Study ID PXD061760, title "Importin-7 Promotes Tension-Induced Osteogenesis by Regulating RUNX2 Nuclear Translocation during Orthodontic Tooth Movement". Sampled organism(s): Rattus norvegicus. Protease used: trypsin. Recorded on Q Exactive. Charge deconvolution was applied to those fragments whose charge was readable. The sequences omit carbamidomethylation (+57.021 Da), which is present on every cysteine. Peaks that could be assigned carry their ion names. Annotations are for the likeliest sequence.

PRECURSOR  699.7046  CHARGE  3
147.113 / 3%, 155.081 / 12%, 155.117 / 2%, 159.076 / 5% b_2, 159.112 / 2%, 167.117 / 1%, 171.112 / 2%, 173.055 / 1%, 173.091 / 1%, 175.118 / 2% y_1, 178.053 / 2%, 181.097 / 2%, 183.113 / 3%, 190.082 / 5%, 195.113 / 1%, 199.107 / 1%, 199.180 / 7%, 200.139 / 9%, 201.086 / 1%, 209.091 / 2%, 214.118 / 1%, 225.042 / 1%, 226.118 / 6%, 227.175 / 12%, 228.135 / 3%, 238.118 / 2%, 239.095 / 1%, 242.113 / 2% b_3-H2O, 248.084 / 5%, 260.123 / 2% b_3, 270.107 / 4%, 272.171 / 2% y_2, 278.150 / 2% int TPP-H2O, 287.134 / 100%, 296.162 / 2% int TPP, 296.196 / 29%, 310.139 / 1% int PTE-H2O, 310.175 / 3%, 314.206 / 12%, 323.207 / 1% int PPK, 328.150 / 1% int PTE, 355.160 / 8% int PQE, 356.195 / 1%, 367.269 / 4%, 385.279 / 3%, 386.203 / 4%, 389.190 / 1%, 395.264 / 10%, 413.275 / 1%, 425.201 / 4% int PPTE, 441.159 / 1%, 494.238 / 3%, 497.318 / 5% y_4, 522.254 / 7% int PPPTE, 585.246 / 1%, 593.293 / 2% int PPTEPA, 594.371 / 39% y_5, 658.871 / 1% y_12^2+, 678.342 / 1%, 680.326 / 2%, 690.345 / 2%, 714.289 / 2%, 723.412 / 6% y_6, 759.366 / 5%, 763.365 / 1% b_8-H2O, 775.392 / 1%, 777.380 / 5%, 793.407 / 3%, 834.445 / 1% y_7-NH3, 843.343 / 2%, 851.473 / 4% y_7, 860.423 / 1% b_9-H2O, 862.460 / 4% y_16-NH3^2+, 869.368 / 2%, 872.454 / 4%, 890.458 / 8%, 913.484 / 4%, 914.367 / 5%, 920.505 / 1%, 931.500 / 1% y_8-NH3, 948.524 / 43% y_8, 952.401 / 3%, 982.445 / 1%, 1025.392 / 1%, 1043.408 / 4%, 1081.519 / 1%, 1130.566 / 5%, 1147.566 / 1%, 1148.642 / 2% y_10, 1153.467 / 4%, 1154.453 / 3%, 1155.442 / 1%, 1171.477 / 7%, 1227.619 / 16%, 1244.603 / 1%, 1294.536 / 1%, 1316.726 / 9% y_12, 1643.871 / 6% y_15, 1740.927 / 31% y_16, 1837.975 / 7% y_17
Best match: SATPPPTEPASLPQEPPKPR - confident, 99%
PTMs: none
Formula: C93H149N25O30
Intensity explained: 36%
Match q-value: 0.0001
Measured neutral mass: 2096.092 Da